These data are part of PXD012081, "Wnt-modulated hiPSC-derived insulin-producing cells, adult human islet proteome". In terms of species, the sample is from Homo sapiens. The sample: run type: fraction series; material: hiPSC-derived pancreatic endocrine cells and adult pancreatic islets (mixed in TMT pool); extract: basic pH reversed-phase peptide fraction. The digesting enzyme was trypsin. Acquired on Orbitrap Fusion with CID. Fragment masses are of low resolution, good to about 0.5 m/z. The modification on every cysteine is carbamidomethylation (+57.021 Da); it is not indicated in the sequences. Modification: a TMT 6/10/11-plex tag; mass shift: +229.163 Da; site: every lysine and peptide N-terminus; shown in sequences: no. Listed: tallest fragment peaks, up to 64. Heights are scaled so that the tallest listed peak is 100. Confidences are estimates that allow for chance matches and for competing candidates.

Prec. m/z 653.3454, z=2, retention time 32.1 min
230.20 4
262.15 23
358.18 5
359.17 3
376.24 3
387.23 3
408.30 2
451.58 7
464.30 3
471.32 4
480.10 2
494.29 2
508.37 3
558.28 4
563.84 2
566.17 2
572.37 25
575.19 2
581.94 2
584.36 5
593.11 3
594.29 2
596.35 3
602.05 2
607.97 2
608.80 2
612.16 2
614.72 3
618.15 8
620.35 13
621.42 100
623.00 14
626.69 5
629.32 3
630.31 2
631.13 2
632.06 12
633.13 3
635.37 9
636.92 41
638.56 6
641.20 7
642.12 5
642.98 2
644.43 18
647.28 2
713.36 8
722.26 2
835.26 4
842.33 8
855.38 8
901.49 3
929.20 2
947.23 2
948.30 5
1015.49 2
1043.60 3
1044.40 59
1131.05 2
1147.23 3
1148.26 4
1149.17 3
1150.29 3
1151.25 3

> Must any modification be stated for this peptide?
None to report.

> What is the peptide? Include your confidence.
{"QILEESDSR": 0.99}

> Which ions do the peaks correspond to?
y2 at 262.15; b1 at 358.18; y4 at 464.30; b2 at 471.32; b3 at 584.36; y5 at 593.11; y5 iso1 at 594.29; parent-H2O²⁺ at 644.43; b4 at 713.36; y7 at 835.26; b5 at 842.33; a6 at 901.49; y8 at 948.30; b7 at 1044.40

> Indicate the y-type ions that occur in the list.
y2, y4, y5, y7 and y8.

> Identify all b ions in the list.
b1, b2, b3, b4, b5 and b7.

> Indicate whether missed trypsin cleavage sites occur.
Zero.

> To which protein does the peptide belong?
Proton-coupled zinc antiporter SLC30A5 (SLC30A5, Q8TAD4), residues 409 to 417.